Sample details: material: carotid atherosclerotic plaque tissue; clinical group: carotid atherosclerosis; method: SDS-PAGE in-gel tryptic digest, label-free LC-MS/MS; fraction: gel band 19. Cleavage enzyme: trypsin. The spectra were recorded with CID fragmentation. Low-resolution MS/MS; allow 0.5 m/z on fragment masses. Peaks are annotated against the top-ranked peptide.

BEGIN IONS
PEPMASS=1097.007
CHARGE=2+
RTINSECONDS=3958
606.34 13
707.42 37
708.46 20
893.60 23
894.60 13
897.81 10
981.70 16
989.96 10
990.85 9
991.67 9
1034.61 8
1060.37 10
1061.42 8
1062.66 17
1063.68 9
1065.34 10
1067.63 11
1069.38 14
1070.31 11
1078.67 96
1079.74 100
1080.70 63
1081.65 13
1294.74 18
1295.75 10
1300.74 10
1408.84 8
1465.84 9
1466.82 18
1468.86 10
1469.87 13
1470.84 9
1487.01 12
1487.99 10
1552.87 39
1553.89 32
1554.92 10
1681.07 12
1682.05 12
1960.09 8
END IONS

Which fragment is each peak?
606.34 (y5); 707.42 (y6); 893.60 (y8); 1079.74 (y9); 1294.74 (y11); 1408.84 (y12); 1465.84 (y13); 1552.87 (y14); 1681.07 (y15); 897.81 (y16++); 1300.74 (b12); 1487.01 (b14); 1960.09 (b18); 1062.66 (y9-NH3); 1468.86 (b14-H2O); 1469.87 (b14-NH3); 708.46 (y6 isotope); 894.60 (y8 isotope); 1063.68 (y9-NH3 isotope); 1080.70 (y9 isotope); 1295.75 (y11 isotope); 1470.84 (b14-NH3 isotope); 1487.99 (b14 isotope); 1553.89 (y14 isotope); 1682.05 (y15 isotope)

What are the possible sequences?
VDNALQSGNSQE(cam)SVTEQDSK
Confidence: fairly high, 90%
Alternatives: -